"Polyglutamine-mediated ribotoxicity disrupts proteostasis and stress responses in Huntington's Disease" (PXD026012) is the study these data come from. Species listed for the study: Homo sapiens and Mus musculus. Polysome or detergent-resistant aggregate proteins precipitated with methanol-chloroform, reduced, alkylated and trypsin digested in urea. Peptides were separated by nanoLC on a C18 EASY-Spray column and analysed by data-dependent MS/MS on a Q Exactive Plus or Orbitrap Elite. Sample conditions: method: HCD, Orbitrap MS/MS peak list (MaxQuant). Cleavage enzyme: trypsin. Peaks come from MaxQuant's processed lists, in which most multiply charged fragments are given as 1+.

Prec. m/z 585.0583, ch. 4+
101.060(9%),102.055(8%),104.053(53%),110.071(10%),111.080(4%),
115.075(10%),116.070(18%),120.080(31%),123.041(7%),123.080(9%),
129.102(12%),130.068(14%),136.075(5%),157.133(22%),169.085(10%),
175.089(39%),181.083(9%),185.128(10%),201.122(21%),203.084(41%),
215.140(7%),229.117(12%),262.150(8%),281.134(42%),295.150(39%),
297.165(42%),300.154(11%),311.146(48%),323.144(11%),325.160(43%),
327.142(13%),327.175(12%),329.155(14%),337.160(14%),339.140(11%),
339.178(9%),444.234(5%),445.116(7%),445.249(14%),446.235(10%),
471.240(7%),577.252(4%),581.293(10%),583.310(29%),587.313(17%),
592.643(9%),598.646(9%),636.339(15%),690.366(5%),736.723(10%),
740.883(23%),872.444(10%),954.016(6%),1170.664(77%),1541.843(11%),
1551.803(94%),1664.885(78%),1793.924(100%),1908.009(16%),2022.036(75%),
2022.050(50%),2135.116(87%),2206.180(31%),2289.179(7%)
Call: MALDIEIATYRKLLEGEESR
Chance of being right: 99%
Error: -0.2 ppm; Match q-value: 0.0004; Order not shown by the fragments: Y10-E15, G16-E18, S19-R20
Peak assignments: 1793.92 is y15, 1551.80 is y13, 2135.12 is y18, 1664.89 is y14, 104.05 is imm M, 2022.05 is y17, 203.08 is b2, 175.09 is a2, 2206.18 is y19, 740.88 is y12++, 157.13 is internal AL-CO, 201.12 is internal LD-CO, 636.34 is y16+++, 229.12 is internal LD, 300.15 is internal ALD, 185.13 is internal AL, 598.65 is y15+++, 102.06 is imm E, 262.15 is y2, 471.24 is internal LDIE, 954.02 is y16++, 136.08 is imm Y, 690.37 is y11++, 577.25 is y5